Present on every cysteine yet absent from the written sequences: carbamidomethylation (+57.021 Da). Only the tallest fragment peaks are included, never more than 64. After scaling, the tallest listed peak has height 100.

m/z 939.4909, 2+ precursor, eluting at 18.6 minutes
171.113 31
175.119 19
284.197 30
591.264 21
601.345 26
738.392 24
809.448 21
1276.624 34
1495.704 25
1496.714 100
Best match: VAIVGYGSQGHAHAQNLR (90%)
Modifications: none | Elemental formula: C81H128N28O24 | Theoretical neutral mass: 1876.9656 Da | Precursor error: +0.9 ppm | Bonds covered: 7 of 17 | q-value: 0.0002 | Measured neutral mass: 1876.967 Da
Peak labels:
171.113 31 b2+
175.119 19 y1+
284.197 30 b3+
591.264 21 n/a
601.345 26 y5+
738.392 24 y6+
809.448 21 y7+
1276.624 34 n/a
1495.704 25 y14+
1496.714 100 n/a

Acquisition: The sample under study is from Microbacterium sp. Experimental condition: strain: HG3. Enzyme used for proteolysis: trypsin. For these measurements the instrument was Q Exactive HF.